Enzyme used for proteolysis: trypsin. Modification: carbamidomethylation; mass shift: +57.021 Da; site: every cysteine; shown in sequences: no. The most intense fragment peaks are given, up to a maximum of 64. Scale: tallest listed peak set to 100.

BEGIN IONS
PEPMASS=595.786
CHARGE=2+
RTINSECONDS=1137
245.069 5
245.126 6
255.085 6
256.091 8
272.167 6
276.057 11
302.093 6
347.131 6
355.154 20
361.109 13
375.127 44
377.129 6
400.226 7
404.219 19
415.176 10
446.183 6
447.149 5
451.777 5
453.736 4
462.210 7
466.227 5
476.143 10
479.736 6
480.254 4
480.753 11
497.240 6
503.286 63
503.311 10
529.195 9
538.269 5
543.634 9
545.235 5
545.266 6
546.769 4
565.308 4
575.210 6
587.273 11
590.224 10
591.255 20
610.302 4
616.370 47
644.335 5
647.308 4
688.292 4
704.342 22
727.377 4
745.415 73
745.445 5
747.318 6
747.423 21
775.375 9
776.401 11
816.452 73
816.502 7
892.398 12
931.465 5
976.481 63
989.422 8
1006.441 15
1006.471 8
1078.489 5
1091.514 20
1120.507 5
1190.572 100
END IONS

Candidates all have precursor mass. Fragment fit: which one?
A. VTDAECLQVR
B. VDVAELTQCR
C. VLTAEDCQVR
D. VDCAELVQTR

Final answer: D, VDCAELVQTR.

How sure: 0.99
Assignments:
a3: 347.131
b3: 375.127
y7-NH3(2+): 400.226
y3: 404.219
int(DCAE): 476.143
y8-H2O(2+): 479.736
y4: 503.286
b5: 575.210
parent-NH3(2+): 587.273
y5: 616.370
b6: 688.292
y6: 745.415
y7: 816.452
y8: 976.481
y9: 1091.514
parent: 1190.572